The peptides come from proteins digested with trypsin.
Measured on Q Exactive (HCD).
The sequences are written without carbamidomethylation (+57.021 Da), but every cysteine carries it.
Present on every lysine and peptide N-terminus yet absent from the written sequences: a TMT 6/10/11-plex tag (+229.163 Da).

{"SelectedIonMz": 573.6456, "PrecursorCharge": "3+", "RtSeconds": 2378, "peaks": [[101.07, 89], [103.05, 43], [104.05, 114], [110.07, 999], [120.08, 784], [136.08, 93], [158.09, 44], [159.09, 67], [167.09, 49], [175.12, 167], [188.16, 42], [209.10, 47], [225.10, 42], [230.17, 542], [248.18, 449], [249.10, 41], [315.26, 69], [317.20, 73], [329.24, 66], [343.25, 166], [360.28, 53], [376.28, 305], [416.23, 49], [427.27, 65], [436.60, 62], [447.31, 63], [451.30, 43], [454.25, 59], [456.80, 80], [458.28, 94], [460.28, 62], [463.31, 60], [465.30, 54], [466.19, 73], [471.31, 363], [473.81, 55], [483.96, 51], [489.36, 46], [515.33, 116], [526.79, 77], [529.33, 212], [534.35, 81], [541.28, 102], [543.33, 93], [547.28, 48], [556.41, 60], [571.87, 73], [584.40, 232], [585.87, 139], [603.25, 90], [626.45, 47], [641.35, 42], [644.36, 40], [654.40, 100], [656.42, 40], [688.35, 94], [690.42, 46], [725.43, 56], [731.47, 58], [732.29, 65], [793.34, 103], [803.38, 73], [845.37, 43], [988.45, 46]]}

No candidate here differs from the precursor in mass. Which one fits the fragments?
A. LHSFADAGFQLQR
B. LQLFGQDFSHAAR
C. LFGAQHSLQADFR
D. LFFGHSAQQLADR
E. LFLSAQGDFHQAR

Candidate B. Matched ions (b and y): 2 for A, 10 for B, 2 for C, 3 for D and 2 for E.

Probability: 99%
Peaks accounted for:
101.07: Imm-Q
110.07: Imm-H
120.08: Imm-F
158.09: y1-17
175.12: y1
209.10: int(HA)
225.10: int(SH)
230.17: whole tag
315.26: a1
317.20: y3
343.25: b1
454.25: y4
471.31: b2
541.28: y5
584.40: b3
688.35: y6
731.47: b4
803.38: y7